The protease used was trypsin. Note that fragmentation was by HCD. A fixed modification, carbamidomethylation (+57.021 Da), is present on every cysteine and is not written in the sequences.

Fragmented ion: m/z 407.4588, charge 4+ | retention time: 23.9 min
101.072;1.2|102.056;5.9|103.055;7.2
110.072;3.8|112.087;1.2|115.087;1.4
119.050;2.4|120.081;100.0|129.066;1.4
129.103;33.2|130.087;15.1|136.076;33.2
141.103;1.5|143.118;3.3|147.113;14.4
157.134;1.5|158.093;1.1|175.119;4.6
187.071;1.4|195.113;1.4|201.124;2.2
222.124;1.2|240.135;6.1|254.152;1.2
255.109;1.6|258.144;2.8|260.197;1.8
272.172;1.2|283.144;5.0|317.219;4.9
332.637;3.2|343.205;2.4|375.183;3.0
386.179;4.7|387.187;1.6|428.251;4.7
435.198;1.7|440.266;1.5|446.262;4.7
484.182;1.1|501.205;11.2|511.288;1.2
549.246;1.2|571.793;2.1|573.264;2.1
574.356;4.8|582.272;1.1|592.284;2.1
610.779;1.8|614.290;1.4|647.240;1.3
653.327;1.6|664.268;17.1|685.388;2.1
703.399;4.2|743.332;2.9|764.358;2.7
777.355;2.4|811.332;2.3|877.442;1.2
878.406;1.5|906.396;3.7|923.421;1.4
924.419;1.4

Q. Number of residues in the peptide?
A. Residues: 13.

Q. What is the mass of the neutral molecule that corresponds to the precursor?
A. The expression (m/z − 1.00728) × 4 evaluates to 1625.806 Da.

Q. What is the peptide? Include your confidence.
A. FYDRNDIEKEGIK - near certain, 99%

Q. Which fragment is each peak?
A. E immonium 102.056 | R-NH3 immonium 112.087 | F immonium 120.081 | y(1)-H2O 129.103 | y(1)-NH3 130.087 | Y immonium 136.076 | y(1) 147.113 | int. EG 187.071 | int. EK-H2O 240.135 | int. EK 258.144 | y(2) 260.197 | a(2) 283.144 | y(3) 317.219 | int. DRN 386.179 | int. EKE 387.187 | y(4)-H2O 428.251 | int. YDR 435.198 | y(4) 446.262 | int. DRND 501.205 | int. YDRN 549.246 | y(5) 574.356 | b(4) 582.272 | y(6)-H2O 685.388 | y(6) 703.399 | b(6) 811.332 | b(7) 924.419

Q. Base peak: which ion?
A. The m/z 120.081 peak is F immonium, meaning the immonium ion of phenylalanine.

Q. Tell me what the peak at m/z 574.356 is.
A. You are looking at y(5) at m/z 574.356, which corresponds to the last 5 residues (KEGIK), charge 1+.